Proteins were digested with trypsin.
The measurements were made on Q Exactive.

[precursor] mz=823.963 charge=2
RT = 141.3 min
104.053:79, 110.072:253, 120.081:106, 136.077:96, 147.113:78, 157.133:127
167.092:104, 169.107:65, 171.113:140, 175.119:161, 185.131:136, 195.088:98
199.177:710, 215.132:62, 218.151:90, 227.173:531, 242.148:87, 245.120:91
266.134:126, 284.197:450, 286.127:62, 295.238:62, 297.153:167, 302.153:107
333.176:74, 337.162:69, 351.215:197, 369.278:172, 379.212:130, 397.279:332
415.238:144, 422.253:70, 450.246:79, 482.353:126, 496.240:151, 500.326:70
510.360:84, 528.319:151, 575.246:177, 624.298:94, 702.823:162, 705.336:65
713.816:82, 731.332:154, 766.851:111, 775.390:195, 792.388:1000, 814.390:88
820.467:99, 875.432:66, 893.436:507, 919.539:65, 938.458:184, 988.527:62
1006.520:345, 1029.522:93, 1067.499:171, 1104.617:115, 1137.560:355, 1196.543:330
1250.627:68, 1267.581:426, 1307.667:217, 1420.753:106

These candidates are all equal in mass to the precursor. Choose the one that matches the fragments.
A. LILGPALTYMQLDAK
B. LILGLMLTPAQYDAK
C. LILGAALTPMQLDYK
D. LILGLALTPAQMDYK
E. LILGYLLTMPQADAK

Answer B: LILGLMLTPAQYDAK. b and y ions that find a matching peak: 8 for A, 14 for B, 6 for C, 8 for D and 8 for E.

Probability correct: 0.99
Identified fragments: Imm-M 104.053; Imm-Y 136.077; y1+ 147.113; int LG 171.113; y2+ 218.151; b2+ 227.173; int ILG 284.197; int PAQ 297.153; int GLM 302.153; y3+ 333.176; b4+ 397.279; int LGLM 415.238; y4+ 496.240; b5+ 510.360; int PAQYD 575.246; y5+ 624.298; y7+ 792.388; y8-H2O+ 875.432; y8+ 893.436; y9+ 1006.520; y10+ 1137.560; y12+ 1307.667; y13+ 1420.753